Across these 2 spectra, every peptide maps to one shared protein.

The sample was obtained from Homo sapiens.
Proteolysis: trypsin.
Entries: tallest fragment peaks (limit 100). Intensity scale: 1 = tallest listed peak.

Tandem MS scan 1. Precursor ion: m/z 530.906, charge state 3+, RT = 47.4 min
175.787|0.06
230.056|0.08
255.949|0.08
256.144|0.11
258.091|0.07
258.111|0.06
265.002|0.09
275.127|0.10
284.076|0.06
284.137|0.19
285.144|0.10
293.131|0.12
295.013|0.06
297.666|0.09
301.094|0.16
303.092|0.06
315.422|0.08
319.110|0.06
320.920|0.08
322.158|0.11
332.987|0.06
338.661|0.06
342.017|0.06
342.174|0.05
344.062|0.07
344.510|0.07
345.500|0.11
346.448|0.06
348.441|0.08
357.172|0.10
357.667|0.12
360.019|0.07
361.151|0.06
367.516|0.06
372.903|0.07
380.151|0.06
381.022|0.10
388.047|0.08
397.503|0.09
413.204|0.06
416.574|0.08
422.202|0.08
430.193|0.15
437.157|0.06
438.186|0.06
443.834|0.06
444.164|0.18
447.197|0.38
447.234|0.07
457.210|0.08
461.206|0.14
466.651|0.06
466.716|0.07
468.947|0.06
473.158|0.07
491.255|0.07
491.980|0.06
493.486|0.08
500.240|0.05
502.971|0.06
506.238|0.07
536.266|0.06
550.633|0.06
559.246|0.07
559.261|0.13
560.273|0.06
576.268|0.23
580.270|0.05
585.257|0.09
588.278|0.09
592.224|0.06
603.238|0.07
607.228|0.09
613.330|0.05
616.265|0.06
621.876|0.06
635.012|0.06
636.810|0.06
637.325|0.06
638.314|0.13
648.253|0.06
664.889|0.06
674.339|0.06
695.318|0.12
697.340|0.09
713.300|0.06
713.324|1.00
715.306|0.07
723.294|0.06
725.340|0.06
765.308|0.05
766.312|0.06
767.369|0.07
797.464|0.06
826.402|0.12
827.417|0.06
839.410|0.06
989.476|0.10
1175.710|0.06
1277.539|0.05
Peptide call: ASC(+57.02)PWYLPWHHH (99%)
Peaks accounted for: [(293.131, "y2 +HH"), (430.193, "y3 +H"), (616.265, "y4 +W"), (713.324, "y5 +P"), (357.172, "y5++"), (826.402, "y6 +L"), (989.476, "y7 +Y"), (588.278, "y8++ +W"), (636.810, "y9++ +P"), (319.110, "b3 +ASC(+57.02)"), (765.308, "b6 +PWY"), (275.127, "y2-H2O"), (301.094, "b3-H2O"), (461.206, "internal-WHH"), (607.228, "internal-C(+57.02)PWY")]

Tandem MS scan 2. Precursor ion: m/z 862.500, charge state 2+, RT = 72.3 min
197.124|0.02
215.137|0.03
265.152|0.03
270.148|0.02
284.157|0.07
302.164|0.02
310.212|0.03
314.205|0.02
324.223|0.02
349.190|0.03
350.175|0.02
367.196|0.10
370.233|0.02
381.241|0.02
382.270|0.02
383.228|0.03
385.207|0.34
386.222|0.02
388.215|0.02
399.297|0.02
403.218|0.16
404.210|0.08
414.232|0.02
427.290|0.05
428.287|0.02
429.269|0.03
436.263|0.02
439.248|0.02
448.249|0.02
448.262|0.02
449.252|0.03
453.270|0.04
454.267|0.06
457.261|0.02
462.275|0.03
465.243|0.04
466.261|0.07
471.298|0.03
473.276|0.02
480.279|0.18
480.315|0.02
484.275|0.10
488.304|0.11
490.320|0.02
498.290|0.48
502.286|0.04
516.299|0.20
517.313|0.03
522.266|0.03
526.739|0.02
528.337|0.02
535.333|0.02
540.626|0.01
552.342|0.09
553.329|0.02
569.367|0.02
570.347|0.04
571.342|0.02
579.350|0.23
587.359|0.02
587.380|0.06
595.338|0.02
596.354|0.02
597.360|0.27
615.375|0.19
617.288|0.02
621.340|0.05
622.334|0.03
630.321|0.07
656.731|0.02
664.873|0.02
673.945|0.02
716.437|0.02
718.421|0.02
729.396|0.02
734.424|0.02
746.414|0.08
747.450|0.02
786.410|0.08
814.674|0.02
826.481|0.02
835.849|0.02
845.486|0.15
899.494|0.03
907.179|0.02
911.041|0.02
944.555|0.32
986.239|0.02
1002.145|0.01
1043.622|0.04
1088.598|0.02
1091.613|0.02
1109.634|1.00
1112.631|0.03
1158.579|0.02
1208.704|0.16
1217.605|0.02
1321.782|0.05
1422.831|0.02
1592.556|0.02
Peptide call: STLTLVPLLGVHEVVF (99%)
Peaks accounted for: [(265.152, "y2 +VF"), (630.321, "y5 +HEV"), (729.396, "y6 +V"), (786.410, "y7 +G"), (899.494, "y8 +L"), (1109.634, "y10 +PL"), (1208.704, "y11 +V"), (1321.782, "y12 +L"), (1422.831, "y13 +T"), (403.218, "b4"), (516.299, "b5 +L"), (615.375, "b6 +V"), (1091.613, "y10-H2O"), (284.157, "b3-H2O"), (385.207, "b4-H2O"), (498.290, "b5-H2O"), (597.360, "b6-H2O"), (488.304, "a5"), (215.137, "internal-TL"), (310.212, "internal-LVP"), (314.205, "internal-TLV"), (427.290, "internal-LTLV"), (429.269, "internal-TLTL"), (465.243, "internal-VHEV"), (480.315, "internal-PLLGV")]

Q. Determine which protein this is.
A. Gastric inhibitory polypeptide receptor (GIPR, P48546).

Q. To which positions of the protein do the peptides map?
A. ASCPWYLPWHHH (82-93), STLTLVPLLGVHEVVF (342-357).

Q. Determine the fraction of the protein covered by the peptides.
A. 28 of 466 residues, which is 6%.